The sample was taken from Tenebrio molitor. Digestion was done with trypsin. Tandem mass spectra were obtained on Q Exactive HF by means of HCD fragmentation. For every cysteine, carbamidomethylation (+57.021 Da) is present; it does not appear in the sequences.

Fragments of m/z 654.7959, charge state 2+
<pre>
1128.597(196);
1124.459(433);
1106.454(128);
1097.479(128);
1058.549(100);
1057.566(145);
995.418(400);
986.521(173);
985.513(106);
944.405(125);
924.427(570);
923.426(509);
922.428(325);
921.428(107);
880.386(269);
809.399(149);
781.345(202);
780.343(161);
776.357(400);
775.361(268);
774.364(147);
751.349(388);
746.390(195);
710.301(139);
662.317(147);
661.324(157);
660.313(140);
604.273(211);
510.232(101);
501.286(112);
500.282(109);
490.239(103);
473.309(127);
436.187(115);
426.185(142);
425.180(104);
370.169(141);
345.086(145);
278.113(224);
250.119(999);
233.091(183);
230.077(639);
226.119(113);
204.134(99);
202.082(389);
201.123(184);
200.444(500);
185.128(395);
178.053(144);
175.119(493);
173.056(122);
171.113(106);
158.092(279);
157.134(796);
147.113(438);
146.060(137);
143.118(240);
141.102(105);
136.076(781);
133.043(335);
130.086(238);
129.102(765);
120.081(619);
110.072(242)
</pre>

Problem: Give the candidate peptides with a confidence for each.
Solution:
1) ALEDEFNNSNR	very strong, 99%

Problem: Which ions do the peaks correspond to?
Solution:
175.119,y1
490.239,y4
604.273,y5
751.349,y6
880.386,y7
995.418,y8
1124.459,y9
185.128,b2
158.092,y1-NH3
1106.454,y9-H2O
157.134,a2
120.081,F immonium